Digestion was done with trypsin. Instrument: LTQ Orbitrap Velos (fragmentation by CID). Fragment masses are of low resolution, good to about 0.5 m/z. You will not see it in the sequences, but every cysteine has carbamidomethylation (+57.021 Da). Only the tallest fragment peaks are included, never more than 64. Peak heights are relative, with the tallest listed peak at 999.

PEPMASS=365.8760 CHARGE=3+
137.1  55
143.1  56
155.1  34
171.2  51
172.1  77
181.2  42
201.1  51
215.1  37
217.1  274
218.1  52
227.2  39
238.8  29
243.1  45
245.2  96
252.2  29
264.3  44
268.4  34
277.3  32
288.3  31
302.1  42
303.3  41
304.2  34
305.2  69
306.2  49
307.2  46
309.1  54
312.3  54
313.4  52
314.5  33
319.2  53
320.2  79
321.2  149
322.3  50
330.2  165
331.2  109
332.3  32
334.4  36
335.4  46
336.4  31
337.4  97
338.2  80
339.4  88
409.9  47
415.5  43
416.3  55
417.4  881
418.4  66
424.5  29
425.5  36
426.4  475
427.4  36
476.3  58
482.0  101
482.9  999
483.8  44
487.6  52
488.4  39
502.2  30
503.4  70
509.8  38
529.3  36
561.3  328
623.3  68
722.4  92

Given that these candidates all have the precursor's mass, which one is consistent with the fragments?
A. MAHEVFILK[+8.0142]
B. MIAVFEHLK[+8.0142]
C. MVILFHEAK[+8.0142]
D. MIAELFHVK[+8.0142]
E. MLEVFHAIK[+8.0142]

Candidate E: MLEVFHAIK[+8.0142]. Tally of matched b and y ions: 5 for A, 6 for B, 3 for C, 4 for D and 11 for E.

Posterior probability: 99%
Fragment annotation:
ion	m/z
y1	155.1
y3	339.4
y4	476.3
y5	623.3
y6	722.4
y7(2+)	426.4
y8(2+)	482.9
b2	245.2
y1-18	137.1
y3-18	321.2
y7-18(2+)	417.4
a2	217.1